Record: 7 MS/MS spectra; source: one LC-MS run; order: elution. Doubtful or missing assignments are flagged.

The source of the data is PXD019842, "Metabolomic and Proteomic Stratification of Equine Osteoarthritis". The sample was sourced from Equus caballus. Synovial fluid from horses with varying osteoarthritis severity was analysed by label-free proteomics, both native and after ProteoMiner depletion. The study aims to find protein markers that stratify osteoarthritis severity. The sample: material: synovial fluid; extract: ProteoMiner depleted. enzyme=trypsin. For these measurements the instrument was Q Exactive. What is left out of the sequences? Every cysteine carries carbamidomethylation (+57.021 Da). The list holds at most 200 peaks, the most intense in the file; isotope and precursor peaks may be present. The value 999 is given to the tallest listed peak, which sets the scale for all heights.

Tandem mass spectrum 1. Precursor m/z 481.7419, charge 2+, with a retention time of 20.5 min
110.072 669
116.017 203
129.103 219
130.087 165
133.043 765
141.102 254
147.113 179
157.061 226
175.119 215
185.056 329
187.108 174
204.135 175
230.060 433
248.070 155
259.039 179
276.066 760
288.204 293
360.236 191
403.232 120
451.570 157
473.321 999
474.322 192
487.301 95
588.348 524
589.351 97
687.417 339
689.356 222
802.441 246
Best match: CDVAVDRK (highly likely)
Matched peaks: 147.11 (y1) | 588.35 (y5) | 687.42 (y6) | 802.44 (y7) | 276.07 (b2) | 129.10 (y1-18) | 130.09 (y1-17) | 133.04 (a1) | 248.07 (a2) | 589.35 (y5+i)

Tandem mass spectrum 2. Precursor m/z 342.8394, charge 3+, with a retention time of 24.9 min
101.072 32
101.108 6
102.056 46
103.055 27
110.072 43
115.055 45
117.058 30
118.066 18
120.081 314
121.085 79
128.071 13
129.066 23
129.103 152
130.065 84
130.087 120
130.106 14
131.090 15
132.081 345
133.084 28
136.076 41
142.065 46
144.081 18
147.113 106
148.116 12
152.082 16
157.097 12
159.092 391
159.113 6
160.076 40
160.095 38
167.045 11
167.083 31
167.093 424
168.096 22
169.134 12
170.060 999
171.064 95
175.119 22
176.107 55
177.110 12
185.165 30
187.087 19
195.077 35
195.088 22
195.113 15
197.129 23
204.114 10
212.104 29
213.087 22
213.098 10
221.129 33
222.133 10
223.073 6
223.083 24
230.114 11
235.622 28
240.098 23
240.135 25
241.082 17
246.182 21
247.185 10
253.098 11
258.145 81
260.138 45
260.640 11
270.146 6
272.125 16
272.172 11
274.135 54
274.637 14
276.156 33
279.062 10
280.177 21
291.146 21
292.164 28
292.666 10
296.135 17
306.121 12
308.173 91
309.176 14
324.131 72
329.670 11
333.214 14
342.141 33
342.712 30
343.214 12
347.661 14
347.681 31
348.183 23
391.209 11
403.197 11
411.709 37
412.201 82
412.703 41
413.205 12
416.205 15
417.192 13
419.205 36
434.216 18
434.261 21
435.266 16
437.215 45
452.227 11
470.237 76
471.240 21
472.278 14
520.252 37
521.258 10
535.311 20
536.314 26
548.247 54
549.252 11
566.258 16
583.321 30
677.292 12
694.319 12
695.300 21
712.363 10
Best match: unassigned

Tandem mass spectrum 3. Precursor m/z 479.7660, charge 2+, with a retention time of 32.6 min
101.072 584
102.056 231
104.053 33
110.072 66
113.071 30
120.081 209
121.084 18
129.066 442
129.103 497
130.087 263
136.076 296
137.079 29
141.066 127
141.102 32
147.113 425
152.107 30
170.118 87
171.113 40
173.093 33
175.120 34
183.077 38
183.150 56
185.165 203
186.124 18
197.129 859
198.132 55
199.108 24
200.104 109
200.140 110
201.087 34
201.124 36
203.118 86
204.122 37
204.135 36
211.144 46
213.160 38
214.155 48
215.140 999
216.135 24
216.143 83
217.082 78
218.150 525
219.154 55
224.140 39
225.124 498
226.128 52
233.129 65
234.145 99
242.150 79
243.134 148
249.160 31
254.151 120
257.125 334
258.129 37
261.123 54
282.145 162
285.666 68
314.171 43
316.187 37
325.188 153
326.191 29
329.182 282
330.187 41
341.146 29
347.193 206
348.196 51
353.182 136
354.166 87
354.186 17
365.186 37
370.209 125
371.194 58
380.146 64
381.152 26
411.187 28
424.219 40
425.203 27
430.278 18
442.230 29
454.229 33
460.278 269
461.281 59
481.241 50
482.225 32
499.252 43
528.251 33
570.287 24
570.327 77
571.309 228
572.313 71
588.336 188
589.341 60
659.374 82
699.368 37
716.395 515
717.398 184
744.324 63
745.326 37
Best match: ELGAQLEAK (almost certain)
Matched peaks: 147.11 (y1) | 218.15 (y2) | 347.19 (y3) | 460.28 (y4) | 588.34 (y5) | 659.37 (y6) | 716.40 (y7) | 243.13 (b2) | 371.19 (b4) | 499.25 (b5) | 129.10 (y1-18) | 130.09 (y1-17) | 200.14 (y2-18) | 201.12 (y2-17) | 329.18 (y3-18) | 570.33 (y5-18) | 571.31 (y5-17) | 285.67 (y5-18^2) | 699.37 (y7-17) | 225.12 (b2-18) | 282.15 (b3-18) | 353.18 (b4-18) | 482.23 (b5-17) | 102.06 (a1) | 215.14 (a2) | 129.07 (GA internal) | 171.11 (LG internal) | 173.09 (EA-28 internal) | 183.08 (EA-18 internal) | 200.10 (AQ internal) | 201.09 (EA internal) | 214.16 (QL-28 internal) | 242.15 (QL internal) | 257.13 (GAQ internal) | 314.17 (LEA internal) | 370.21 (LGAQ internal) | 442.23 (AQLE internal) | 101.07 (immonium Q) | 216.14 (a2+i) | 219.15 (y2+i) | 226.13 (b2-18+i) | 258.13 (GAQ internal+i) | 330.19 (y3-18+i) | 348.20 (y3+i) | 354.19 (b4-18+i) | 461.28 (y4+i) | 572.31 (y5-17+i) | 589.34 (y5+i) | 717.40 (y7+i)

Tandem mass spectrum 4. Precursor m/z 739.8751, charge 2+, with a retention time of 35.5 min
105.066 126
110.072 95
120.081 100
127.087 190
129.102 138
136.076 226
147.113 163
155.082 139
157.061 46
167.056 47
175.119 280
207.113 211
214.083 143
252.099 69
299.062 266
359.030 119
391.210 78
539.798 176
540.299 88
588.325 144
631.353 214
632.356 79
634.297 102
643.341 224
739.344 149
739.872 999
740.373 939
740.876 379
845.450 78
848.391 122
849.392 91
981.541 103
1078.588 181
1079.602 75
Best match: no reliable match

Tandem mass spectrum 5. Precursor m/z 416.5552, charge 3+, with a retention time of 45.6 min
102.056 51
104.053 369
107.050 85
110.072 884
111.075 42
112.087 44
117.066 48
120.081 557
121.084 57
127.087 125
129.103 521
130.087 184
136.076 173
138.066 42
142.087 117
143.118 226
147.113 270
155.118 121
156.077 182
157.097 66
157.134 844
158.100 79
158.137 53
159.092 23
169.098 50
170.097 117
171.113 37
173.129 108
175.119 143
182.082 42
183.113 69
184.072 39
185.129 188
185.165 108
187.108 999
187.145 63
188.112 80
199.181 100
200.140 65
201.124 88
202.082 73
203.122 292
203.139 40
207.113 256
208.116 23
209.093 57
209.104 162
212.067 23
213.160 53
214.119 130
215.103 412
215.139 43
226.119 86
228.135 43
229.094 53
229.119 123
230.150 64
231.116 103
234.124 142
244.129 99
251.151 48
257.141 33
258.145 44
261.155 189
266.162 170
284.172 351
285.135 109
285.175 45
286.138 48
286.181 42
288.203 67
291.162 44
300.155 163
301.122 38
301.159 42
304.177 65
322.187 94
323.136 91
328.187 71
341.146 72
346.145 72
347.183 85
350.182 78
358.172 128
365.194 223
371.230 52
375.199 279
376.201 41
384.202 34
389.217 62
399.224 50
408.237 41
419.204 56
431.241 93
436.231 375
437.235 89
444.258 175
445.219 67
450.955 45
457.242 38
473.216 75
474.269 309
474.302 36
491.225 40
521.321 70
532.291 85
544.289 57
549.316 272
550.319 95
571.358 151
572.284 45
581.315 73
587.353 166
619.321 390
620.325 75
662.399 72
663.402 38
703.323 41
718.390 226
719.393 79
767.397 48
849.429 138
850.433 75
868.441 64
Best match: ALDVMVSTFHK (almost certain)
Matched peaks: 147.11 (y1) | 284.17 (y2) | 431.24 (y3) | 532.29 (y4) | 619.32 (y5) | 718.39 (y6) | 849.43 (y7) | 185.13 (b2) | 300.16 (b3) | 399.22 (b4) | 129.10 (y1-18) | 130.09 (y1-17) | 266.16 (y2-18) | 157.13 (a2) | 371.23 (a4) | 328.19 (LDV internal) | 346.15 (DVM internal) | 473.22 (STFH internal) | 104.05 (immonium M) | 110.07 (immonium H) | 120.08 (immonium F) | 111.08 (immonium H+i) | 121.08 (immonium F+i) | 158.14 (a2+i) | 285.18 (y2+i) | 301.16 (b3+i) | 620.33 (y5+i) | 719.39 (y6+i) | 850.43 (y7+i)
Probable co-eluting peptide: NLHALILVNNK/3 at m/z 416.92, with 228.14 (b2) | 261.16 (y2) | 365.19 (b3) | 375.20 (y3) | 436.23 (b4) | 474.27 (y4) | 549.32 (b5) | 587.35 (y5) | 662.40 (b6)

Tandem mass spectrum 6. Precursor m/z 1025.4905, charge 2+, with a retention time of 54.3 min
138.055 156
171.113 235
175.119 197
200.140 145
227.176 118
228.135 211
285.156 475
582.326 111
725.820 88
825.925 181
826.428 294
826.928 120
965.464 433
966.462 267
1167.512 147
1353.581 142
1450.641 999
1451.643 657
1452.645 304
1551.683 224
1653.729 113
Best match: GLNLTTPGESDGFCANQLR (highly likely)
Matched peaks: 175.12 (y1) | 965.46 (y8) | 1167.51 (y10) | 1353.58 (y12) | 1450.64 (y13) | 725.82 (y13^2) | 1551.68 (y14) | 171.11 (b2) | 285.16 (b3) | 582.33 (b6-18) | 200.14 (LN-28 internal) | 228.14 (LN internal) | 966.46 (y8+i) | 1451.64 (y13+i) | 1452.65 (y13+2i)

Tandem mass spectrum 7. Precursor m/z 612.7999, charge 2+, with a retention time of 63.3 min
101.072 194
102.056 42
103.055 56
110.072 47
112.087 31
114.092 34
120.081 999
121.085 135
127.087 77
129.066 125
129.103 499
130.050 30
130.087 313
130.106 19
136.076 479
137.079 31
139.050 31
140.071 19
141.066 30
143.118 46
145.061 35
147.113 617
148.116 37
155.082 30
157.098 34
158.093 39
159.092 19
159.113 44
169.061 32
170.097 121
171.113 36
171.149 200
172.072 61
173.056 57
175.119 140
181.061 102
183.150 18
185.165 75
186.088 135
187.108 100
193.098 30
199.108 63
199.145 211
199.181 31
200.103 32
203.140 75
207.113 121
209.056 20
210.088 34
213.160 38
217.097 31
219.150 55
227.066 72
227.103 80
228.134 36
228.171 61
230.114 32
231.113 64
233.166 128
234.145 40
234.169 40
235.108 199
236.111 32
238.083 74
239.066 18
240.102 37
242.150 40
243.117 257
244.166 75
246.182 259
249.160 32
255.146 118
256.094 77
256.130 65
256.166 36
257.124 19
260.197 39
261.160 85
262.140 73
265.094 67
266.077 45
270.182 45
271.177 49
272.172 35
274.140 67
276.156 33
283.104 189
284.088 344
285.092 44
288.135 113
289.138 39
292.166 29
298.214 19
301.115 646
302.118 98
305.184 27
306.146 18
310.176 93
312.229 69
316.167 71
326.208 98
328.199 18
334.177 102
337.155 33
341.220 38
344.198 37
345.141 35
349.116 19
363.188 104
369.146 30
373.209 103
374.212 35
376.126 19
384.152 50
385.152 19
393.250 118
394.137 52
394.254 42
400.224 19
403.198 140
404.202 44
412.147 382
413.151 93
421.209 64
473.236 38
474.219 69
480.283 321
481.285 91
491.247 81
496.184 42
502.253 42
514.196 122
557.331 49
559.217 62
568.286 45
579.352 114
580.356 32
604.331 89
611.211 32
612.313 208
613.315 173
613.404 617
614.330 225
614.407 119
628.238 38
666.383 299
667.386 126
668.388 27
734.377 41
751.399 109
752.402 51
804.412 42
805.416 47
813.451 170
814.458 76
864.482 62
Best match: not identified
A peptide near this m/z would explain some peaks: VVLVGAQSGYLFIQTDK/3 at m/z 613.34, with 147.11 (y1) | 199.15 (b2) | 262.14 (y2) | 312.23 (b3) | 363.19 (y3) | 491.25 (y4) | 604.33 (y5) | 751.40 (y6) | 864.48 (y7)